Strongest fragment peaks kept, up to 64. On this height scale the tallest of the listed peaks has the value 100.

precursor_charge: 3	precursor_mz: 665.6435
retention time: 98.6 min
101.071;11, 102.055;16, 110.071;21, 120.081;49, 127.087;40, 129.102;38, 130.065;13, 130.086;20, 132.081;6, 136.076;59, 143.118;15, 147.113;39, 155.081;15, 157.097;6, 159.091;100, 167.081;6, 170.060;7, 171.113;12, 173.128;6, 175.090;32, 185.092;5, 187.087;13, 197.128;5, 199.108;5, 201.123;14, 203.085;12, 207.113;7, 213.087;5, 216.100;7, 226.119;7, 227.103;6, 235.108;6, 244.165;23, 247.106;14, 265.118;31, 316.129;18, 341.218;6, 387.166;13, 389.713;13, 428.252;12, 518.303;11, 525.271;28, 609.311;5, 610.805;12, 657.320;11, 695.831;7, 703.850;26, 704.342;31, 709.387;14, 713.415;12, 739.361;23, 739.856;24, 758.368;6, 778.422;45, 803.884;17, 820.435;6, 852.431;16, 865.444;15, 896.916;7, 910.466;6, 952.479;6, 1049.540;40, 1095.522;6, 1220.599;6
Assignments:
y1	147.113
y5	518.303
y7	778.422
y7++	389.713
y8	865.444
y9	952.479
y10	1049.540
y10++	525.271
y12	1220.599
y12++	610.805
y13++	703.850
y14++	739.361
y15++	803.884
y16++	896.916
b2	203.085
y1-H2O	129.102
y1-NH3	130.086
a2	175.090
internal PS-CO	157.097
internal PS-H2O	167.081
internal PS	185.092
internal SAG	216.100
internal WE	316.129
internal WEA	387.166
imm. E	102.055
imm. Y	136.076
imm. W	159.091
y14++ isotope	739.856
Sequence: AMWEAWGNPSSPYSAGRK
Confidence: 0.99
Mods: none
Elemental formula: C89H127N25O26S
Precursor mass error: -0.9 ppm
Share of listed intensity explained: 58%
Order not shown by the fragments: A1-M2, G7-N8, P12-Y13, S14-R17

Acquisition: organism=Homo sapiens. Conditions of this sample: method: Q Exactive, LC-MS/MS. The proteins underwent trypsin digestion. Peptides were fragmented with HCD.